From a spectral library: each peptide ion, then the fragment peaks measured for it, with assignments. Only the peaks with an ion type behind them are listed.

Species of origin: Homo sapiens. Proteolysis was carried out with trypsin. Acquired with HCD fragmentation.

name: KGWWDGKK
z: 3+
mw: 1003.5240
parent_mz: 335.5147
msms:
  129.102: 100  # y1-H2O
  130.086: 19  # y1-NH3
  147.113: 35  # y1
  158.104: 4  # y3-NH3++
  159.091: 63  # W immonium
  166.618: 97  # y3++
  168.114: 3  # b2-H2O
  169.097: 8  # b2-NH3
  186.124: 34  # b2
  275.208: 11  # y2
  301.152: 3  # DGK internal
  308.659: 4  # y5-NH3++
  329.838: 31  # precursor-NH3+++
  330.174: 32  # precursor-NH3+++ isotope
  332.229: 61  # y3
  355.176: 11  # b3-NH3
  372.202: 12  # b3
  429.247: 6  # y4-H2O
  430.225: 6  # y4-NH3
  438.722: 16  # y7++
  447.256: 62  # y4
  615.328: 12  # y5-H2O
  633.335: 57  # y5
  656.282: 6  # b5-NH3
  673.309: 12  # b5
Chance of being right: 0.99

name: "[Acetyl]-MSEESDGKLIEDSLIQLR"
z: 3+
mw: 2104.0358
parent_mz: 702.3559
msms:
  146.063: 15  # a1
  158.093: 2  # y1-NH3
  173.127: 3  # SL-CO internal
  174.058: 21  # b1
  175.119: 22  # y1
  186.123: 6  # GK internal
  189.087: 22  # SE-CO internal
  199.071: 7  # SE-H2O internal
  199.181: 4  # LI-CO internal
  201.122: 3  # SL internal
  217.082: 32  # SE internal
  227.067: 3  # ED-H2O internal
  227.176: 4  # LI internal
  242.151: 3  # IQ internal
  243.079: 13  # b2-H2O
  245.075: 3  # ED internal
  261.090: 14  # b2
  288.203: 14  # y2
  346.124: 17  # SEE internal
  372.122: 19  # b3-H2O
  390.132: 6  # b3
  416.261: 43  # y3
  519.175: 6  # b4
  529.346: 100  # y4
  642.427: 19  # y5
  729.461: 48  # y6
  750.417: 4  # y13++
  793.940: 20  # y14++
  844.486: 45  # y7
  849.450: 14  # y15-H2O++
  858.466: 23  # y15++
  858.968: 28  # y15++ isotope
  955.516: 7  # y8-H2O
  966.498: 18  # y17++
  973.530: 75  # y8
  1001.416: 11  # b9-H2O
  1019.435: 26  # b9
  1086.621: 37  # y9
  1199.695: 20  # y10
Chance of being right: 0.99

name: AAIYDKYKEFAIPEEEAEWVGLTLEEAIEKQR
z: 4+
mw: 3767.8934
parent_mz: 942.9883
msms:
  115.087: 4  # a2
  136.076: 2  # Y immonium
  143.082: 4  # b2
  175.119: 2  # y1
  199.108: 1  # PE-CO internal
  211.144: 5  # IP internal
  227.103: 6  # PE internal
  249.160: 3  # IY-CO internal
  256.166: 21  # b3
  277.155: 2  # IY internal
  303.178: 2  # y2
  348.156: 2  # EFA internal
  356.146: 4  # PEE internal
  391.234: 2  # a4
  419.229: 4  # b4
  431.273: 4  # y3
  485.189: 3  # PEEE internal
  534.256: 4  # b5
  541.781: 1  # b9++
  556.227: 2  # PEEEA internal
  560.316: 3  # y4
  608.832: 2  # y10++
  615.315: 3  # b10++
  650.833: 9  # b11++
  662.353: 2  # b6
  673.400: 3  # y5
  685.269: 5  # PEEEAE internal
  693.881: 22  # y12++
  698.371: 2  # b12-H2O++
  707.375: 33  # b12++
  743.419: 6  # y13++
  744.436: 3  # y6
  755.902: 3  # b13++
  786.062: 79  # y20+++
  820.426: 2  # b14++
  820.927: 2  # b14++ isotope
  823.757: 5  # y21+++
  824.092: 9  # y21+++ isotope
  825.417: 4  # b7
  836.459: 8  # y14++
  873.482: 4  # y7
  884.950: 2  # b15++
  885.451: 2  # b15++ isotope
  900.981: 8  # y15++
  936.500: 8  # y16++
  938.731: 3  # precursor-NH3++++
  938.982: 5  # precursor-NH3++++ isotope
  939.231: 4  # precursor-NH3++++ 2nd isotope
  949.467: 2  # b16++
  949.969: 3  # b16++ isotope
  953.512: 2  # b8
  1001.019: 7  # y17++
  1049.508: 4  # b18++
  1065.542: 9  # y18++
  1082.552: 2  # b9
  1115.610: 3  # y9
  1130.063: 6  # y19++
  1130.564: 9  # y19++ isotope
  1142.548: 1  # b19++
  1169.579: 2  # y20-H2O++
  1178.589: 100  # y20++
  1216.655: 4  # y10
  1229.623: 1  # b10
  1235.131: 3  # y21++
  1300.660: 5  # b11
  1386.760: 5  # y12
  1413.743: 22  # b12
Chance of being right: 0.99